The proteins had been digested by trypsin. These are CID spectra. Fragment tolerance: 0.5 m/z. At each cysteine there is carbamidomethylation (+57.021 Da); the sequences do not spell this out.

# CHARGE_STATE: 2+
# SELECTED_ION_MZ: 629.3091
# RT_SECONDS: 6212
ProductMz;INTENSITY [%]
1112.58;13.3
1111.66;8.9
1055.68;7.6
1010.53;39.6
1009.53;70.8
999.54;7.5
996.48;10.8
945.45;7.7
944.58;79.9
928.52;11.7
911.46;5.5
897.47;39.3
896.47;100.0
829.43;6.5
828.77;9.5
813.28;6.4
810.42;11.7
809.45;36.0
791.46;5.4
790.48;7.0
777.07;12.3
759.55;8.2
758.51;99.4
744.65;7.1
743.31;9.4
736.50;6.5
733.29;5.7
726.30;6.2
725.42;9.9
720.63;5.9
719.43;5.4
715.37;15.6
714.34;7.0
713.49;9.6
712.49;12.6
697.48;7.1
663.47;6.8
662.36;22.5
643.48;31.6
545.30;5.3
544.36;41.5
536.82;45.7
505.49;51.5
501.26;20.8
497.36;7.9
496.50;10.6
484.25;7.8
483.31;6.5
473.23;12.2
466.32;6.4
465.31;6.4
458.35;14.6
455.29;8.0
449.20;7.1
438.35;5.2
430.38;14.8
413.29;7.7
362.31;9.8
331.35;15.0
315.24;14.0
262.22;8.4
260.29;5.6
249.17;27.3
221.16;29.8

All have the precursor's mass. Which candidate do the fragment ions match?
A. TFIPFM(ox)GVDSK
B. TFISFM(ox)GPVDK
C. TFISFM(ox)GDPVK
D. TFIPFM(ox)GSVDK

The answer is B. b and y ions matched in the spectrum: 8 for A, 14 for B, 12 for C and 11 for D.

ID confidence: fairly confident, 90%
Annotation: [(896.47, "y8"), (1009.53, "y9"), (505.49, "y9^2"), (1010.53, "y9+i"), (809.45, "y7"), (221.16, "a2"), (249.17, "b2"), (662.36, "y6"), (715.37, "a6"), (458.35, "y4"), (810.42, "y7+i"), (996.48, "b9"), (496.50, "y9-18^2"), (725.42, "b6-18"), (362.31, "b3"), (743.31, "b6"), (1111.66, "b10"), (262.22, "y2"), (449.20, "b4"), (663.47, "y6+i")]